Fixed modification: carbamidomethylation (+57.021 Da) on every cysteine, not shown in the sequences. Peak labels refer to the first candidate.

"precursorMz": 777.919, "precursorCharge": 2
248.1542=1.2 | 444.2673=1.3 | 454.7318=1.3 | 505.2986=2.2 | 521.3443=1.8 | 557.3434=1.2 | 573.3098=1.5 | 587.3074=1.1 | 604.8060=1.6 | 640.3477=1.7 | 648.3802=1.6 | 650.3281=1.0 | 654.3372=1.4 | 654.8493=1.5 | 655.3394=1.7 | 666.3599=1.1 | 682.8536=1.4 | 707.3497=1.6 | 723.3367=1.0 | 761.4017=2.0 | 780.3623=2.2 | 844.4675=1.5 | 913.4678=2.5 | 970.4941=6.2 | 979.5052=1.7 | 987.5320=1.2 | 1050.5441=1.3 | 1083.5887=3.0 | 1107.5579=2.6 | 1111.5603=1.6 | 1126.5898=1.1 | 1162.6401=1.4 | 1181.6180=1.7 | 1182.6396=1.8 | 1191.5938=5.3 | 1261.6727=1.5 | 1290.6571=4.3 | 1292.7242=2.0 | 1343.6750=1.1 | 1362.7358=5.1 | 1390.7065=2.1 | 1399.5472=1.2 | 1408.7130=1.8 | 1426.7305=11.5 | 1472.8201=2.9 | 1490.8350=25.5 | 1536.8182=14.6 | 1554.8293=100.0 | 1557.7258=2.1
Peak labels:
y5: 505.30
y9: 913.47
y10 +G: 970.49
y11 +L: 1083.59
y12 +V: 1182.64
y14 +PM[Oxidation]: 1426.73
b8^2+: 454.73
b9 +A: 979.51
b10 +A: 1050.54
b11 +G: 1107.56
b12^2+ +T: 604.81
b13^2+ +V: 654.34
b14 +T: 1408.71
y14-CH4SO: 1362.74
b5-CH4SO: 521.34
b7-H2O: 761.40
b8-CH4SO: 844.47
b12-NH3: 1191.59
b13-NH3: 1290.66
b14-H2O: 1390.71
p: 1554.83
Interpretation: KPM[Oxidation]VLGHEAAGTVTK
Estimated confidence: 99%
Mods: oxidation on M3
Formula: C67H115N19O21S
Share of listed intensity explained: 67%
Bond coverage: 12 of 14
Precursor neutral mass: 1553.823 Da
Order taken from the database: P2-M3, H7-E8

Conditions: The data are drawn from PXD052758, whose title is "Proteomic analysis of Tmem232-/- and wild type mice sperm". The material is from Mus musculus. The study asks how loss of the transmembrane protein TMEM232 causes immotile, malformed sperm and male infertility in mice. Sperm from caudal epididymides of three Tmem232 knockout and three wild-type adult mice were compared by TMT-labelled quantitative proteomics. The peptides come from proteins digested with trypsin. Measured on timsTOF Pro. Charge deconvolution was applied to those fragments whose charge was readable.